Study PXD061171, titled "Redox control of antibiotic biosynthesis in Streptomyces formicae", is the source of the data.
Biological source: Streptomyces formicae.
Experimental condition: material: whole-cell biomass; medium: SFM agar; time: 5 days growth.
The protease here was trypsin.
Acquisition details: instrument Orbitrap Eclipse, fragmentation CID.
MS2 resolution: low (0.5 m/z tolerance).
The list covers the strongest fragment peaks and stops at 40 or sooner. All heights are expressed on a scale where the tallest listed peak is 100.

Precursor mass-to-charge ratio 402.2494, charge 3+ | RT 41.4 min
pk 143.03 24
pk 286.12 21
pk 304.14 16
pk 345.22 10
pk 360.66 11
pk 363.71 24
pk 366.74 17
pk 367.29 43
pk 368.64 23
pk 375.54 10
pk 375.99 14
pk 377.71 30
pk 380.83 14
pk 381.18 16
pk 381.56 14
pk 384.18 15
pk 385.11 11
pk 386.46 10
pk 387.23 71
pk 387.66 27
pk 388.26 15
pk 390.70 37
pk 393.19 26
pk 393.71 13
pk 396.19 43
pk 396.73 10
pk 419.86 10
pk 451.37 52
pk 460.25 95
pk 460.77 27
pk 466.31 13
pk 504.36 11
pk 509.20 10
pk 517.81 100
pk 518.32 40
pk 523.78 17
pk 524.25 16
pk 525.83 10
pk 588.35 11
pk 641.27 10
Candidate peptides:
#1 [Acetyl]-SRQLNIK[TMTpro] (confidence 90%)
Chemical formula: C46[13C]7H94N14[15N]2O15
Order not shown by the fragments: S1-R2, Q3-N5
Assignments: y5^2+ 460.25 | y1 451.37 | b6^2+ 377.71 | b2 286.12 | b5 641.27